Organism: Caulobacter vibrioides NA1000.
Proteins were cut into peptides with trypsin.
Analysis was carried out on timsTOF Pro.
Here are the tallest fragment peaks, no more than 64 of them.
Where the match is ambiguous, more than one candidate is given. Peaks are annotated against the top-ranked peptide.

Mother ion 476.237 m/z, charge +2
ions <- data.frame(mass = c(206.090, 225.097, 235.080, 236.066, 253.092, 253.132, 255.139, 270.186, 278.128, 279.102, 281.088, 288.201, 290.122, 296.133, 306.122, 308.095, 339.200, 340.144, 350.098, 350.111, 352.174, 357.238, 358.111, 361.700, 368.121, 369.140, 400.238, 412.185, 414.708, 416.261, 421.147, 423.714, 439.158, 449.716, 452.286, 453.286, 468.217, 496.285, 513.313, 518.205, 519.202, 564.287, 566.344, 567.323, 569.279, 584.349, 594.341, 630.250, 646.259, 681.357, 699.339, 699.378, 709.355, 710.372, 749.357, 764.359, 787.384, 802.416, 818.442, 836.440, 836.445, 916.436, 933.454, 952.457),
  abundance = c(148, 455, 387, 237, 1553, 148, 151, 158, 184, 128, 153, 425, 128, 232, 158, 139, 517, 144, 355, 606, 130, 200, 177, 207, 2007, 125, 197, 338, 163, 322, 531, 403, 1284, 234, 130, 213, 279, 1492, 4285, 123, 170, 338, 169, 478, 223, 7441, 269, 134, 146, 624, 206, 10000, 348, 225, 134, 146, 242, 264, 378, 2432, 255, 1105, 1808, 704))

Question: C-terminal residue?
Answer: Arginine (R)

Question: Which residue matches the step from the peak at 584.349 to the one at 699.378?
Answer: The step is 115.029; aspartate (D) has residue mass 115.027 and matches it.

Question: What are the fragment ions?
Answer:
- 225.097: a2
- 235.080: b2-H2O
- 253.092: b2
- 288.201: y2
- 339.200: internal-PQL
- 350.111: b3-H2O
- 368.121: b3
- 412.185: internal-DAPQ
- 416.261: y3
- 421.147: b4-H2O
- 439.158: b4
- 496.285: y4-NH3
- 513.313: y4
- 518.205: b5-H2O
- 567.323: y5-NH3
- 584.349: y5
- 646.259: b6-H2O
- 681.357: y6-H2O
- 699.378: y6
- 836.440: y7

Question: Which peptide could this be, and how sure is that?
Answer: {"DHDAPQLR": "high, 99%"}

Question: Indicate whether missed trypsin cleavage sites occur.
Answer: It has none.

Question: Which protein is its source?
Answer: UvrABC system protein C (uvrC, Q9A4F3), residues 129 to 136.

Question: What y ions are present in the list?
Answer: y2, y3, y4, y5, y6 and y7.